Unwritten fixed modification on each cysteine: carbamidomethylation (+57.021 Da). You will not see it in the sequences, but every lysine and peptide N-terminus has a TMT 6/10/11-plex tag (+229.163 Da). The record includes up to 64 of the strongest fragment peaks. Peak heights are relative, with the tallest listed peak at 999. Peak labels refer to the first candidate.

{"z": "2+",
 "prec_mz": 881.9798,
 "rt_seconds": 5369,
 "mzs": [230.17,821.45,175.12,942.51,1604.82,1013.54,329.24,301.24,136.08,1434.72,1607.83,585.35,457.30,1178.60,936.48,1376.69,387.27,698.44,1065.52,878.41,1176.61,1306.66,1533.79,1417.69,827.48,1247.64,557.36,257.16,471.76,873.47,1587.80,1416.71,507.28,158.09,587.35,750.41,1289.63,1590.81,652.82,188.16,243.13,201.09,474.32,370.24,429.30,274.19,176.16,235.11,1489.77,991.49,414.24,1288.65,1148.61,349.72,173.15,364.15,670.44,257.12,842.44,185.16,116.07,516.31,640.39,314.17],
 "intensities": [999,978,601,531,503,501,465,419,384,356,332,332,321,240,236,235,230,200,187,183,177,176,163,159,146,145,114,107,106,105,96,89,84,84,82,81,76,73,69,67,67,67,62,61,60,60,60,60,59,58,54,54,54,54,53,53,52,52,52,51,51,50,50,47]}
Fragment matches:
175.12	y1+
274.19	y2+
387.27	y3+
516.31	y4+
587.35	y5+
750.41	y6+
821.45	y7+
936.48	y8+
1065.52	y9+
1178.60	y10+
1306.66	y11+
1434.72	y12+
329.24	b1+
457.30	b2+
585.35	b3+
698.44	b4+
827.48	b5+
942.51	b6+
1013.54	b7+
1176.61	b8+
1247.64	b9+
1376.69	b10+
1489.77	b11+
158.09	y1-NH3+
257.16	y2-NH3+
370.24	y3-NH3+
1288.65	y11-H2O+
1289.63	y11-NH3+
1416.71	y12-H2O+
1417.69	y12-NH3+
301.24	a1+
429.30	a2+
557.36	a3+
670.44	a4+
1148.61	a8+
873.47	parent-NH3++
201.09	int. AE
235.11	int. AY
243.13	int. LE
257.12	int. QQ
314.17	int. AEL
364.15	int. YAE
136.08	immonium Y
230.17	cleaved tag
Possible identities:
  VQQLEDAYAELVR | 99%
Theoretical neutral mass: 1761.9464 Da

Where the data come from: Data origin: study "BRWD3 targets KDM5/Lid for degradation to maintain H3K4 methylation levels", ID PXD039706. Origin (species): Drosophila melanogaster. Conditions of this sample: material: embryos; time: 18-24 h after egg laying; extract: anti-HA immunoprecipitation; mixed conditions: BRWD3-HA IP and Oregon-R control IP, 3 replicates each. Digestion enzyme: trypsin. Acquired on Orbitrap Fusion with HCD.